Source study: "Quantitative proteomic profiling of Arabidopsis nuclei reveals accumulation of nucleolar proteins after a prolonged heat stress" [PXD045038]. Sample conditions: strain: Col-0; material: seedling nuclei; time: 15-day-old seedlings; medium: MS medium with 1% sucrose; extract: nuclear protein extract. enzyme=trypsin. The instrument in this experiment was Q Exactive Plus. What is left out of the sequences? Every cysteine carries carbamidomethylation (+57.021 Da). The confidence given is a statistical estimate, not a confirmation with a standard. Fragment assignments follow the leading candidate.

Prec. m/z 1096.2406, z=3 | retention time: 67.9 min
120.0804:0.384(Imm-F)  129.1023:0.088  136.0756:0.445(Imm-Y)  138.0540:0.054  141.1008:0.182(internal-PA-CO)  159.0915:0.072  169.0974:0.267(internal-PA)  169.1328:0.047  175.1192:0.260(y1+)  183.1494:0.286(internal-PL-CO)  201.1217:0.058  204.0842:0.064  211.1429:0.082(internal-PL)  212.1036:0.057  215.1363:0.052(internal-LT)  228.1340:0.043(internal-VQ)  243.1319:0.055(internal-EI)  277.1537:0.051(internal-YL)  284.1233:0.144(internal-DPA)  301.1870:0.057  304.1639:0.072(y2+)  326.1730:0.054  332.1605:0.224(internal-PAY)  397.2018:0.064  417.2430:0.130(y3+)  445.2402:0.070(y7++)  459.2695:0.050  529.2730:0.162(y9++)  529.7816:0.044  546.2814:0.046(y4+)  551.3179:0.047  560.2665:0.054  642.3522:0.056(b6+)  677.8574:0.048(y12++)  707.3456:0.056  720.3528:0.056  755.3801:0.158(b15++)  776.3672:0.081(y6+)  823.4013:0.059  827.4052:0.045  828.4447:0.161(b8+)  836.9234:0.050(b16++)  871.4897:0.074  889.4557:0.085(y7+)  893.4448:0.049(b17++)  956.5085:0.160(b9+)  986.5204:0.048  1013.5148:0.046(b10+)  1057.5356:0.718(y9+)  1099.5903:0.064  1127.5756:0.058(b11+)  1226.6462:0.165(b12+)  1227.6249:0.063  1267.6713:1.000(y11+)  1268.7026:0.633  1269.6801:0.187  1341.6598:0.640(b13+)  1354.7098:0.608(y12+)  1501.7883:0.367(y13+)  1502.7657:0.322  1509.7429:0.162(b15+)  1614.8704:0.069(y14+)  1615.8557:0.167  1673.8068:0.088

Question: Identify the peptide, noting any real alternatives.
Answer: RLGSEVSVQGNVDPAYLFSPLPALTEEIER
Confidence: near certain

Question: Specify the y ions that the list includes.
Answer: y1, y2, y3, y4, y6, y7, y9, y11, y12, y13 and y14.